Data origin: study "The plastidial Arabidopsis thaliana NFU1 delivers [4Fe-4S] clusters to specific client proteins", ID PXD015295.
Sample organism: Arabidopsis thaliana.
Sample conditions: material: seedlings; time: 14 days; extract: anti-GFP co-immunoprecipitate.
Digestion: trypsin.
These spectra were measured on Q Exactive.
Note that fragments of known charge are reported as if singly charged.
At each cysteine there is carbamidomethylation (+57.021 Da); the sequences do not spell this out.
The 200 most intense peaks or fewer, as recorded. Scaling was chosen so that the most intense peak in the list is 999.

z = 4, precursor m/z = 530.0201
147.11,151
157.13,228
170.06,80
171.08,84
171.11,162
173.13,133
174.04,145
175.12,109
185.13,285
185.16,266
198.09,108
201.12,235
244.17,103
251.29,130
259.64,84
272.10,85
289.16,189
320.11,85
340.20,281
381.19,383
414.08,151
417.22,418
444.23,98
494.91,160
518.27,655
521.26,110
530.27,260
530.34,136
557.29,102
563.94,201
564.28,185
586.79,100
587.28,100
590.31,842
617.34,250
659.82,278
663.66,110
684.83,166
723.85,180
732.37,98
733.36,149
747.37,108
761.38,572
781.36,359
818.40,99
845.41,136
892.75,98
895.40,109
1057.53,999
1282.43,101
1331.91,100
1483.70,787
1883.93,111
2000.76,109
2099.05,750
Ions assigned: 175.12 = y1 +R, 289.16 = y2 +N, 417.22 = y3 +Q, 518.27 = y4 +T, 259.64 = y4²⁺, 617.34 = y5 +V, 732.37 = y6 +D, 659.82 = y11²⁺, 723.85 = y12²⁺ +Q, 781.36 = y13²⁺ +D, 845.41 = y14²⁺ +K, 563.94 = y14³⁺, 663.66 = y17³⁺ +SIV, 1883.93 = y16-H2O, 198.09 = b2-H2O, 684.83 = b12-NH3²⁺, 1483.70 = b13-NH3, 564.28 = y14³⁺ iso1
Rank 1: QSIVKDQSDREVDVTQNR (very strong, 99%)
PTMs: none | Elemental formula: C85H145N29O34